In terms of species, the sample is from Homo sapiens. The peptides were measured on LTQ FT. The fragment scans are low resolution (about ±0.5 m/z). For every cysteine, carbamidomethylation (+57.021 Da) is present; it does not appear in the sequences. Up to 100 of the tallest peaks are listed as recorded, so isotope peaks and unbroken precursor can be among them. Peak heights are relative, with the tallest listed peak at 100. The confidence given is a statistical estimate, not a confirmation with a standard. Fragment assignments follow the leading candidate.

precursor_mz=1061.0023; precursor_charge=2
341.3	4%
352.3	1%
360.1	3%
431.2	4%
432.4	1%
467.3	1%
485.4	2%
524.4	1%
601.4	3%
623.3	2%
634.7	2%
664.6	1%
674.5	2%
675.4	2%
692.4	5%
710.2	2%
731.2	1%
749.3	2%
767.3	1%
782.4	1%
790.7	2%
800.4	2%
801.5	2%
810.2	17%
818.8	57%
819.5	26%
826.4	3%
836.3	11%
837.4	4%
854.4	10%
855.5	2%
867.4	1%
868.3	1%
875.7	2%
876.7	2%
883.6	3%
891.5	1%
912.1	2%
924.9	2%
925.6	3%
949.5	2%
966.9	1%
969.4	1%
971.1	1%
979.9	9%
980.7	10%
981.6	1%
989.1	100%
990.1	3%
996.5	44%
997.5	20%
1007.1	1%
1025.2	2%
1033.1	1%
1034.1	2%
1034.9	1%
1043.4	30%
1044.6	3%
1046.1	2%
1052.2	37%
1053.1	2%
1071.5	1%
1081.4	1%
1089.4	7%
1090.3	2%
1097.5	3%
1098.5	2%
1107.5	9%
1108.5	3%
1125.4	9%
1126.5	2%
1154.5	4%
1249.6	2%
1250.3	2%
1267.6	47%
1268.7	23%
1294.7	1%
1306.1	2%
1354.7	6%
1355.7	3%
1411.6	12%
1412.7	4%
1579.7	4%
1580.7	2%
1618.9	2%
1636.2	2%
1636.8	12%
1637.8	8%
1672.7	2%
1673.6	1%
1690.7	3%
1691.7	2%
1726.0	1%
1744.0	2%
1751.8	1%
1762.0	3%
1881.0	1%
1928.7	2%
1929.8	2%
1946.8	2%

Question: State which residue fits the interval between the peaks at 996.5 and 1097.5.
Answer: The residue matching the gap of 101.0 is threonine (T), residue mass 101.0.

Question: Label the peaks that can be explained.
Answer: y22++ = 989.1, y18++ = 818.8, y13+ = 1267.6, y10+ = 996.5, precursor-H2O++ = 1052.2, y13+ isotope = 1268.7, y10+ isotope = 997.5, y18+ = 1636.8, b11-H2O+ = 836.3, b11+ = 854.4, b14-H2O+ = 1107.5, b14+ = 1125.4, y22-H2O++ = 979.9, y18+ isotope = 1637.8, y17+ = 1579.7, b11-H2O+ isotope = 837.4, y12+ = 1154.5, y4+ = 431.2, y3+ = 360.1, y11+ = 1097.5, y6+ = 601.4, y9+ = 883.6, b21+ = 1762.0, b20+ = 1690.7, b14+ isotope = 1126.5, b23+ = 1946.8, b23-H2O+ = 1928.7, b20-H2O+ = 1672.7, y13-H2O+ = 1249.6, y17+ isotope = 1580.7, y11+ isotope = 1098.5, b11+ isotope = 855.5, b20+ isotope = 1691.7, b20-H2O+ isotope = 1673.6

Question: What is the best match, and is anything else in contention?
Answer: GSPGADGP(ox)AGAP(ox)GTP(ox)GPQGIAGQR, probable, 95%

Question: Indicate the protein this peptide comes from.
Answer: Collagen alpha-1(I) chain (COL1A1, P02452), residues 935 to 958.

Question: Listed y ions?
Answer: y3, y4, y6, y9, y10, y11, y12, y13, y17, y18 and y22.

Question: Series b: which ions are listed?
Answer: b11, b14, b20, b21 and b23.

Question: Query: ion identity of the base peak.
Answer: What appears at m/z 989.1 is y22++, namely the last 22 residues (PGADGPAGAPGTPGPQGIAGQR), charge 2+.